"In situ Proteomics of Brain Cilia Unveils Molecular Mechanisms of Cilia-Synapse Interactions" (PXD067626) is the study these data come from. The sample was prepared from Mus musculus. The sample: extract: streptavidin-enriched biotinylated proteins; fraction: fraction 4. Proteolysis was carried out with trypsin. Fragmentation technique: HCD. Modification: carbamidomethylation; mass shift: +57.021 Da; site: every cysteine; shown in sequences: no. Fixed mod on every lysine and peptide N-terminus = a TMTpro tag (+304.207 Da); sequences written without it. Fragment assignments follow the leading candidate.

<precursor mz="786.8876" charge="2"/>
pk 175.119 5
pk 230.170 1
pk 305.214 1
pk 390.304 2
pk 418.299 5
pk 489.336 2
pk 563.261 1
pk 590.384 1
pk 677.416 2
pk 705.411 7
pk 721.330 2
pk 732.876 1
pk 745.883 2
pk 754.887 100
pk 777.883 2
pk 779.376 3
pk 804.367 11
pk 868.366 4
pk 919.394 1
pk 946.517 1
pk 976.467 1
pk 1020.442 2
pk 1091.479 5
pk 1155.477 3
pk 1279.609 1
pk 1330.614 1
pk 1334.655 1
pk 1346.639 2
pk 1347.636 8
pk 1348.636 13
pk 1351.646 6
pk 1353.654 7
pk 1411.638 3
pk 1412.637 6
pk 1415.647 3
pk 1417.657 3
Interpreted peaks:
m/z 175.119: y1
m/z 305.214: tag ion
m/z 390.304: a1
m/z 418.299: b1
m/z 489.336: b2
m/z 563.261: y4
m/z 590.384: b3
m/z 677.416: a4
m/z 705.411: b4
m/z 721.330: y6
m/z 754.887: parent-CH4SO^2+
m/z 777.883: parent-H2O^2+
m/z 804.367: y7-CH4SO
m/z 868.366: y7
m/z 919.394: y8-CH4SO
m/z 946.517: b7-CH4SO
m/z 1020.442: y9-CH4SO
m/z 1091.479: y10-CH4SO
m/z 1155.477: y10
m/z 1334.655: b10-CH4SO
First choice: LATDM[+15.9949]GTMQER
Est. probability: 99%
Precursor error: -0.1 ppm; Bond coverage: 7 of 10; Termini: one end was not made by the enzyme